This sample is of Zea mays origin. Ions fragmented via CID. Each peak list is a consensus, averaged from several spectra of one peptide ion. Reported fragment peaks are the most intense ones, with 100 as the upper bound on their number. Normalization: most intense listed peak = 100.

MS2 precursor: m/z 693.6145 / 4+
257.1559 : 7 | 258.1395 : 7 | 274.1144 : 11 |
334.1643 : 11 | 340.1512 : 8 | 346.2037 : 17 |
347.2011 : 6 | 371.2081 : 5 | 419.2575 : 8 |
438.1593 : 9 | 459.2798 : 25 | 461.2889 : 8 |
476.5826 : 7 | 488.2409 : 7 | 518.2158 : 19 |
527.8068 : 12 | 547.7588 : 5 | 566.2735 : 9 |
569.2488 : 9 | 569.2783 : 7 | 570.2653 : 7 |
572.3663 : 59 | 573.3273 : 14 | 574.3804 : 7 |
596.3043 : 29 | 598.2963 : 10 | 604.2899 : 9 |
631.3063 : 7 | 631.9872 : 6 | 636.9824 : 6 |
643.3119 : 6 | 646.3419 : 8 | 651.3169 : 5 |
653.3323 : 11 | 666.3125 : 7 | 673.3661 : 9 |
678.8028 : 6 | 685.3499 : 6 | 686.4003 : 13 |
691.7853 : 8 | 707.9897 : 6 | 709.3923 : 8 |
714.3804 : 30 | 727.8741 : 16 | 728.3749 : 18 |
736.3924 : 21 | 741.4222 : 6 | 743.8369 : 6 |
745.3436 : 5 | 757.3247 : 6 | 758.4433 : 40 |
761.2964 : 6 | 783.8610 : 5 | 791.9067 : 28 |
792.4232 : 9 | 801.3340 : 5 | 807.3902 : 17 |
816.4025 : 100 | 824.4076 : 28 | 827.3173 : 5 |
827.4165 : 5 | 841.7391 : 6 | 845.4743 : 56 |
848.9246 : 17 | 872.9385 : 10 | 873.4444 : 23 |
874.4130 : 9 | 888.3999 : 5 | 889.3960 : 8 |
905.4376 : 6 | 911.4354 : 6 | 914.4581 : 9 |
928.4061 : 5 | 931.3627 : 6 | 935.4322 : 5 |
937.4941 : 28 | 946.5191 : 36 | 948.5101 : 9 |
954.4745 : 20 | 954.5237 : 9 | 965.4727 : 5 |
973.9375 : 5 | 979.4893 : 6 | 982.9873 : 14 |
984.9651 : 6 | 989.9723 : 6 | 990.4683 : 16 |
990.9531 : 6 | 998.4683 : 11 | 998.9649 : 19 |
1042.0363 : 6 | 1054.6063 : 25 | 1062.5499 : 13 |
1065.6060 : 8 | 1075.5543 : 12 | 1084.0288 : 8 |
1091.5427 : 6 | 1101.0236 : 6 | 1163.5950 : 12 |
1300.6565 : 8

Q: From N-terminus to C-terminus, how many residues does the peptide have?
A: Number of residues: 23.

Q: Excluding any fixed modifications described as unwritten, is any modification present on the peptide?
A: No reportable modification.

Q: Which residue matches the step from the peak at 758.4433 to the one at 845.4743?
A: The spacing of 87.0310 matches serine (S), whose residue mass is 87.0320.

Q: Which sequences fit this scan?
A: VRPENLDIKPEYQNETSWLLAQK
Certainty: confident

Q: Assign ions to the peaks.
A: y5 572.37; y7 845.47; y6 758.44; y8 946.52; b5 596.30; b7 824.41; b13^2 791.91; b8 937.49; y4 459.28; int PEYQ 518.22; b17-17^2 998.96; b12^2 iso1 728.37; y3 346.20; b14^2 848.92; b7-17 807.39; b12^2 727.87; y9 1075.55; b17-18^2 998.47; int SW 274.11; int PENLD 569.25; b14^3 566.27; b11^2 646.34; b9 1065.61; y11-17 1300.66; b6 709.39; y2-18 257.16; int TSWL 488.24; y2-17 258.14; y3 iso1 347.20; int PEYQNE 761.30; y6-17 741.42; y16-18^2 965.47; y6-17^2 371.21